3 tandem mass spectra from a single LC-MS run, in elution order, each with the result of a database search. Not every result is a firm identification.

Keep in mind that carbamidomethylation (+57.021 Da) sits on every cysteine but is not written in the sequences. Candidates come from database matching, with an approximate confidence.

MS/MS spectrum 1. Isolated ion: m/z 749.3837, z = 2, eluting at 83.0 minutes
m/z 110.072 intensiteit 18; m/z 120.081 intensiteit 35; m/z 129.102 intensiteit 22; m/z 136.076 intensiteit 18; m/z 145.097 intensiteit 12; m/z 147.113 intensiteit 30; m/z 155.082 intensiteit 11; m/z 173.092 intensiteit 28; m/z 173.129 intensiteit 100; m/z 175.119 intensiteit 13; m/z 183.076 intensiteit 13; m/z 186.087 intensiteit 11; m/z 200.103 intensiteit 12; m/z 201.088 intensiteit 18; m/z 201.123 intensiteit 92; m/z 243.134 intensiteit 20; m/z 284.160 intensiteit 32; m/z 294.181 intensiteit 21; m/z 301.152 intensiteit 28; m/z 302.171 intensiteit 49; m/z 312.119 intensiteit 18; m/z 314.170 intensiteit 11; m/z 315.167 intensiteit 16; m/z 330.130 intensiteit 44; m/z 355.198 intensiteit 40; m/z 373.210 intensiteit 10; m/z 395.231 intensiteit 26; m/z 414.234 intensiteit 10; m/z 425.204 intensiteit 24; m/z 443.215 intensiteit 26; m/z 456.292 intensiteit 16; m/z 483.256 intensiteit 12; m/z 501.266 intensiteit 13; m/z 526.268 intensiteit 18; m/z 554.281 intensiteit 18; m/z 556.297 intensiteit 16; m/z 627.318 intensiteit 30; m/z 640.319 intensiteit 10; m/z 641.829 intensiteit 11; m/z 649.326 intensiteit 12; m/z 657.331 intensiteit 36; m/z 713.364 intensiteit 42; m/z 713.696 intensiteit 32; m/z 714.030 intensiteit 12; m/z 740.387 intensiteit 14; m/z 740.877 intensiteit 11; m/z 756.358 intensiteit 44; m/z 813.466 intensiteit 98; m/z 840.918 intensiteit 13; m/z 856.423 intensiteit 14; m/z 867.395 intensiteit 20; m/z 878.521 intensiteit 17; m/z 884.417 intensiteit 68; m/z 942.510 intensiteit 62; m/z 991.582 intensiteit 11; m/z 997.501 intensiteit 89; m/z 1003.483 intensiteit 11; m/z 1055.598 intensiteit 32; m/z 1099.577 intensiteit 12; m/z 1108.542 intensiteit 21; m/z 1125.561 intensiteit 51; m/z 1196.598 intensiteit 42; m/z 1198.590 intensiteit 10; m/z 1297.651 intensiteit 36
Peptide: SLTAQLQETMTFK
Probability correct: 99%
Chemical formula: C65H108N16O22S
Bonds covered: 11 of 12
Source protein: Zinc finger protein 445 (ZNF445, P59923)
Observed mass: 1496.753 Da
Fragment annotation:
m/z 110.072 intensiteit 18 ?; m/z 120.081 intensiteit 35 imm. F; m/z 129.102 intensiteit 22 y_1-H2O; m/z 136.076 intensiteit 18 ?; m/z 145.097 intensiteit 12 int TA-CO; m/z 147.113 intensiteit 30 y_1; m/z 155.082 intensiteit 11 int TA-H2O; m/z 173.092 intensiteit 28 int TA; m/z 173.129 intensiteit 100 a_2; m/z 175.119 intensiteit 13 ?; m/z 183.076 intensiteit 13 ?; m/z 186.087 intensiteit 11 ?; m/z 200.103 intensiteit 12 int AQ; m/z 201.088 intensiteit 18 ?; m/z 201.123 intensiteit 92 b_2; m/z 243.134 intensiteit 20 ?; m/z 284.160 intensiteit 32 b_3-H2O; m/z 294.181 intensiteit 21 y_2; m/z 301.152 intensiteit 28 int TAQ; m/z 302.171 intensiteit 49 b_3; m/z 312.119 intensiteit 18 ?; m/z 314.170 intensiteit 11 ?; m/z 315.167 intensiteit 16 ?; m/z 330.130 intensiteit 44 ?; m/z 355.198 intensiteit 40 b_4-H2O; m/z 373.210 intensiteit 10 b_4; m/z 395.231 intensiteit 26 y_3; m/z 414.234 intensiteit 10 int LTAQ; m/z 425.204 intensiteit 24 ?; m/z 443.215 intensiteit 26 ?; m/z 456.292 intensiteit 16 ?; m/z 483.256 intensiteit 12 b_5-H2O; m/z 501.266 intensiteit 13 b_5; m/z 526.268 intensiteit 18 y_4; m/z 554.281 intensiteit 18 y_9-H2O++; m/z 556.297 intensiteit 16 ?; m/z 627.318 intensiteit 30 y_5; m/z 640.319 intensiteit 10 y_11-H2O++; m/z 641.829 intensiteit 11 ?; m/z 649.326 intensiteit 12 y_11++; m/z 657.331 intensiteit 36 ?; m/z 713.364 intensiteit 42 ?; m/z 713.696 intensiteit 32 ?; m/z 714.030 intensiteit 12 ?; m/z 740.387 intensiteit 14 ?; m/z 740.877 intensiteit 11 precursor-NH3++; m/z 756.358 intensiteit 44 y_6; m/z 813.466 intensiteit 98 ?; m/z 840.918 intensiteit 13 ?; m/z 856.423 intensiteit 14 ?; m/z 867.395 intensiteit 20 y_7-NH3; m/z 878.521 intensiteit 17 ?; m/z 884.417 intensiteit 68 y_7; m/z 942.510 intensiteit 62 ?; m/z 991.582 intensiteit 11 ?; m/z 997.501 intensiteit 89 y_8; m/z 1003.483 intensiteit 11 ?; m/z 1055.598 intensiteit 32 ?; m/z 1099.577 intensiteit 12 ?; m/z 1108.542 intensiteit 21 y_9-NH3; m/z 1125.561 intensiteit 51 y_9; m/z 1196.598 intensiteit 42 y_10; m/z 1198.590 intensiteit 10 ?; m/z 1297.651 intensiteit 36 y_11

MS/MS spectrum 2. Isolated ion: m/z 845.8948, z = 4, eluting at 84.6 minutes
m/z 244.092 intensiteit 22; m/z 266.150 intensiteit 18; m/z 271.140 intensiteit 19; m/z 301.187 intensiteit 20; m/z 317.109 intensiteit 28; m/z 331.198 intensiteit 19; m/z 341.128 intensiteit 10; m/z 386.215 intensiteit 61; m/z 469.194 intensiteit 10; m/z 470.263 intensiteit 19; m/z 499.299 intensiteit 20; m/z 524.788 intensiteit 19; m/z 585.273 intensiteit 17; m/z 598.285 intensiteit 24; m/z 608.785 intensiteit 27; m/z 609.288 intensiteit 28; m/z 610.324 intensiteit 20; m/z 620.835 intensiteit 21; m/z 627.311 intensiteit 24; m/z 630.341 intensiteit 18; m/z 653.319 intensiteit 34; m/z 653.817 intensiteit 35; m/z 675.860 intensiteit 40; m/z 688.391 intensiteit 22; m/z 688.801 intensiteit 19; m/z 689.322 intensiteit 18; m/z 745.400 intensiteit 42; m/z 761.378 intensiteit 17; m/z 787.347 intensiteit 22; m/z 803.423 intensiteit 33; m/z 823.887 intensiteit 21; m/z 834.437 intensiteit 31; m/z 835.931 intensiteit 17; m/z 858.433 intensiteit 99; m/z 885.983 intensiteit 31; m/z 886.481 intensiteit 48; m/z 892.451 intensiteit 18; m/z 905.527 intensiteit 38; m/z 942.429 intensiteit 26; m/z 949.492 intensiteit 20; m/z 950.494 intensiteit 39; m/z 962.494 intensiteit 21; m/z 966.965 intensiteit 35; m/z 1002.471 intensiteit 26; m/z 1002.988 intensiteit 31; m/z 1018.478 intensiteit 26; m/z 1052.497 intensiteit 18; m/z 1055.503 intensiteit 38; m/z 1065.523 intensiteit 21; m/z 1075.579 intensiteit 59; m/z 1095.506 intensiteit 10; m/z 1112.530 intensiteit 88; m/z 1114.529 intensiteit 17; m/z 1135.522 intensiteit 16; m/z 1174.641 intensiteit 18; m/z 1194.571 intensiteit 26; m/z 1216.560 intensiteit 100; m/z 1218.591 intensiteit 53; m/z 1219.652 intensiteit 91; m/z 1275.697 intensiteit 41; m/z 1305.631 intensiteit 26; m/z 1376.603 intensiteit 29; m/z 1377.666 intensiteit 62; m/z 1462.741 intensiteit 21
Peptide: AGMAAHFQQLGPPAPGATSN[+0.9840]VCPTCPMMLPNR
Probability correct: 65%
Runners-up: AGMAAHFQQLGPPAPGATSNVCPTCPMMLPNR at M+1 (prob. 25%)
The extra dalton could be deamidation or an isotope peak.
Source protein: Zinc finger protein 687 (ZNF687, Q8N1G0)
Observed mass: 3379.550 Da
Fragment annotation for the first candidate:
m/z 244.092 intensiteit 22 ?; m/z 266.150 intensiteit 18 int PPA; m/z 271.140 intensiteit 19 ?; m/z 301.187 intensiteit 20 ?; m/z 317.109 intensiteit 28 ?; m/z 331.198 intensiteit 19 ?; m/z 341.128 intensiteit 10 ?; m/z 386.215 intensiteit 61 y_3; m/z 469.194 intensiteit 10 ?; m/z 470.263 intensiteit 19 ?; m/z 499.299 intensiteit 20 y_4; m/z 524.788 intensiteit 19 ?; m/z 585.273 intensiteit 17 ?; m/z 598.285 intensiteit 24 ?; m/z 608.785 intensiteit 27 y_10++; m/z 609.288 intensiteit 28 y_10++ isotope; m/z 610.324 intensiteit 20 ?; m/z 620.835 intensiteit 21 ?; m/z 627.311 intensiteit 24 ?; m/z 630.341 intensiteit 18 y_5; m/z 653.319 intensiteit 34 ?; m/z 653.817 intensiteit 35 b_13++; m/z 675.860 intensiteit 40 ?; m/z 688.391 intensiteit 22 ?; m/z 688.801 intensiteit 19 y_11++; m/z 689.322 intensiteit 18 ?; m/z 745.400 intensiteit 42 ?; m/z 761.378 intensiteit 17 y_6; m/z 787.347 intensiteit 22 y_13-NH3++; m/z 803.423 intensiteit 33 ?; m/z 823.887 intensiteit 21 ?; m/z 834.437 intensiteit 31 ?; m/z 835.931 intensiteit 17 ?; m/z 858.433 intensiteit 99 y_7; m/z 885.983 intensiteit 31 ?; m/z 886.481 intensiteit 48 ?; m/z 892.451 intensiteit 18 ?; m/z 905.527 intensiteit 38 ?; m/z 942.429 intensiteit 26 b_9; m/z 949.492 intensiteit 20 ?; m/z 950.494 intensiteit 39 ?; m/z 962.494 intensiteit 21 ?; m/z 966.965 intensiteit 35 ?; m/z 1002.471 intensiteit 26 ?; m/z 1002.988 intensiteit 31 b_21++; m/z 1018.478 intensiteit 26 y_8; m/z 1052.497 intensiteit 18 ?; m/z 1055.503 intensiteit 38 b_10; m/z 1065.523 intensiteit 21 ?; m/z 1075.579 intensiteit 59 ?; m/z 1095.506 intensiteit 10 b_11-NH3; m/z 1112.530 intensiteit 88 b_11; m/z 1114.529 intensiteit 17 ?; m/z 1135.522 intensiteit 16 ?; m/z 1174.641 intensiteit 18 ?; m/z 1194.571 intensiteit 26 ?; m/z 1216.560 intensiteit 100 y_10; m/z 1218.591 intensiteit 53 ?; m/z 1219.652 intensiteit 91 ?; m/z 1275.697 intensiteit 41 ?; m/z 1305.631 intensiteit 26 ?; m/z 1376.603 intensiteit 29 y_11; m/z 1377.666 intensiteit 62 b_14; m/z 1462.741 intensiteit 21 ?

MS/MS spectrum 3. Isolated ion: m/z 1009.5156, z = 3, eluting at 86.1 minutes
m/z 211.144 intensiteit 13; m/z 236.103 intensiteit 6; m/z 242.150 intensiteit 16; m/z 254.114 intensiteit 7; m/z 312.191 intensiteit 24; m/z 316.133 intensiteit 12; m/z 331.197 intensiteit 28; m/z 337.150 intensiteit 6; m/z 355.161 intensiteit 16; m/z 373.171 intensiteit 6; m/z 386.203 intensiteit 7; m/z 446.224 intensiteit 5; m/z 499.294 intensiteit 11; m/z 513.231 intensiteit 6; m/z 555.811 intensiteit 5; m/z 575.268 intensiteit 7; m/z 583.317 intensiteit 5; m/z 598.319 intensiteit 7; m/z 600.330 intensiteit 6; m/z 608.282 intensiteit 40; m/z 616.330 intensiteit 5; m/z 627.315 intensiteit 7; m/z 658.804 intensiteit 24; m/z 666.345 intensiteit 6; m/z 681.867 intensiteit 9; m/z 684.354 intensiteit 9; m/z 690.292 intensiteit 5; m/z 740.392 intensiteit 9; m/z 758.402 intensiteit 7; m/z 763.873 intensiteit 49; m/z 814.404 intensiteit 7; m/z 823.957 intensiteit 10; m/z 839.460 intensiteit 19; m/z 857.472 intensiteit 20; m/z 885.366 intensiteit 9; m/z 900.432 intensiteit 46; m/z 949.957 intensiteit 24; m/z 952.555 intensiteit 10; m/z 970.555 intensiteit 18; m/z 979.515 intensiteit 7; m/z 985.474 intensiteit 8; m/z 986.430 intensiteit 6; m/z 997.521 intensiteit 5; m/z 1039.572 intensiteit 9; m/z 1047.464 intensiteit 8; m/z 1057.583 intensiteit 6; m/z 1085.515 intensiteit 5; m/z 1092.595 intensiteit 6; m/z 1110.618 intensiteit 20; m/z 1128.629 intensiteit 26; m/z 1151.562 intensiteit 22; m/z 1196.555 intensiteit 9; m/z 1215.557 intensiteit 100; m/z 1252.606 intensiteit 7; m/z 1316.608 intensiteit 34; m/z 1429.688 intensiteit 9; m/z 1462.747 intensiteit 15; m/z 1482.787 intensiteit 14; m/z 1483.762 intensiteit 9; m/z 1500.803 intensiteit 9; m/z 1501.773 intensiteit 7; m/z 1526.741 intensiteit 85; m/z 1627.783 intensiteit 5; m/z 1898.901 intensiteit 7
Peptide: IQSGITGTVISAPSSTPITPAM[+15.9949]PLDEDPSK
Probability correct: 99%
Chemical formula: C130H216N32O48S
Bonds covered: 19 of 29
Source protein: Zinc finger protein 532 (ZNF532, Q9HCE3)
Observed mass: 3025.525 Da
Fragment annotation:
m/z 211.144 intensiteit 13 int PI; m/z 236.103 intensiteit 6 ?; m/z 242.150 intensiteit 16 b_2; m/z 254.114 intensiteit 7 ?; m/z 312.191 intensiteit 24 int TPI; m/z 316.133 intensiteit 12 int PAM[+15.9949]; m/z 331.197 intensiteit 28 y_3; m/z 337.150 intensiteit 6 ?; m/z 355.161 intensiteit 16 ?; m/z 373.171 intensiteit 6 int PSST; m/z 386.203 intensiteit 7 b_4; m/z 446.224 intensiteit 5 y_4; m/z 499.294 intensiteit 11 ?; m/z 513.231 intensiteit 6 ?; m/z 555.811 intensiteit 5 ?; m/z 575.268 intensiteit 7 y_5; m/z 583.317 intensiteit 5 ?; m/z 598.319 intensiteit 7 ?; m/z 600.330 intensiteit 6 b_6; m/z 608.282 intensiteit 40 y_11++; m/z 616.330 intensiteit 5 ?; m/z 627.315 intensiteit 7 int PITPAM[+15.9949]; m/z 658.804 intensiteit 24 y_12++; m/z 666.345 intensiteit 6 ?; m/z 681.867 intensiteit 9 ?; m/z 684.354 intensiteit 9 ?; m/z 690.292 intensiteit 5 y_6; m/z 740.392 intensiteit 9 b_8-H2O; m/z 758.402 intensiteit 7 b_8; m/z 763.873 intensiteit 49 y_14++; m/z 814.404 intensiteit 7 y_15++; m/z 823.957 intensiteit 10 ?; m/z 839.460 intensiteit 19 b_9-H2O; m/z 857.472 intensiteit 20 b_9; m/z 885.366 intensiteit 9 ?; m/z 900.432 intensiteit 46 y_8; m/z 949.957 intensiteit 24 y_18++; m/z 952.555 intensiteit 10 b_10-H2O; m/z 970.555 intensiteit 18 b_10; m/z 979.515 intensiteit 7 ?; m/z 985.474 intensiteit 8 y_19++; m/z 986.430 intensiteit 6 ?; m/z 997.521 intensiteit 5 ?; m/z 1039.572 intensiteit 9 b_11-H2O; m/z 1047.464 intensiteit 8 y_9; m/z 1057.583 intensiteit 6 b_11; m/z 1085.515 intensiteit 5 ?; m/z 1092.595 intensiteit 6 ?; m/z 1110.618 intensiteit 20 b_12-H2O; m/z 1128.629 intensiteit 26 b_12; m/z 1151.562 intensiteit 22 y_11-CH4SO; m/z 1196.555 intensiteit 9 ?; m/z 1215.557 intensiteit 100 y_11; m/z 1252.606 intensiteit 7 y_12-CH4SO; m/z 1316.608 intensiteit 34 y_12; m/z 1429.688 intensiteit 9 y_13; m/z 1462.747 intensiteit 15 y_14-CH4SO; m/z 1482.787 intensiteit 14 b_16-H2O; m/z 1483.762 intensiteit 9 b_16-NH3; m/z 1500.803 intensiteit 9 b_16; m/z 1501.773 intensiteit 7 ?; m/z 1526.741 intensiteit 85 y_14; m/z 1627.783 intensiteit 5 y_15; m/z 1898.901 intensiteit 7 y_18

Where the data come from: Sample source (organism): Homo sapiens. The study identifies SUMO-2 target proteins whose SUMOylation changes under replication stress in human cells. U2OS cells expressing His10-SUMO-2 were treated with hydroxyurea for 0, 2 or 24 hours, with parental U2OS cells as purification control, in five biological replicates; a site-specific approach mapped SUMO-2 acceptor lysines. Recorded for this sample: strain: U2OS; treatment: untreated; time: 0 h; extract: His10-SUMO-2 conjugate purification (denaturing). Peptides were produced with trypsin as the protease. Note that fragmentation was by HCD.